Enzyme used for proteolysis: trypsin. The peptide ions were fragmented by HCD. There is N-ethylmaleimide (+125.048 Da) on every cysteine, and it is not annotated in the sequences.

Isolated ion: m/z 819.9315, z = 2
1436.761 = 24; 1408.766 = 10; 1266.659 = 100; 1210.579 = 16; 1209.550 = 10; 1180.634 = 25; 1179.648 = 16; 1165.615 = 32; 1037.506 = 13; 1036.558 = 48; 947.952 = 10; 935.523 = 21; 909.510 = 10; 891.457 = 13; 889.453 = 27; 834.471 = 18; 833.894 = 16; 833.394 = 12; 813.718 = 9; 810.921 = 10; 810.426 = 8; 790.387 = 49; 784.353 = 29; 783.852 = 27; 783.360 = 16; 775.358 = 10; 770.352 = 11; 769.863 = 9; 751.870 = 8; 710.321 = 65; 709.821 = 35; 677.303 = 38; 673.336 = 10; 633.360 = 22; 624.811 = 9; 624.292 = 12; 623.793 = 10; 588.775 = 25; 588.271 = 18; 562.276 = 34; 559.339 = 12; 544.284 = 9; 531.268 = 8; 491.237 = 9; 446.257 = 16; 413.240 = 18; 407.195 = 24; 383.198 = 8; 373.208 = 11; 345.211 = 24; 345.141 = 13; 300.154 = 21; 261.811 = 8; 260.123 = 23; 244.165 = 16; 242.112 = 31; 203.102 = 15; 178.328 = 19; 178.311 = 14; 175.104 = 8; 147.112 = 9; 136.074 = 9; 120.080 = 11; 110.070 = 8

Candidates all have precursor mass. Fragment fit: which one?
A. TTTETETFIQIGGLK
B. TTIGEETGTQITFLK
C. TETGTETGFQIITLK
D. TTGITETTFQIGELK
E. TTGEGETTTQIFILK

D, namely TTGITETTFQIGELK.

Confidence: almost certain
What each peak is:
147.112	y1
446.257	y4
559.339	y5
834.471	y7
935.523	y8
1036.558	y9
1165.615	y10
1266.659	y11
1436.761	y13
203.102	b2
260.123	b3
373.208	b4
242.112	b3-H2O
175.104	a2
345.211	a4
810.921	prec-H2O^2
300.154	IGE internal
413.240	IGEL internal
120.080	imm(F)
Apparently also in the isolation window: LTGHQTHGDLDAGDFVLDAMGQR, charge 3, m/z 818.72; its peaks: y4 491.237, y5 562.276, y6 677.303, y7 790.387, y8 889.453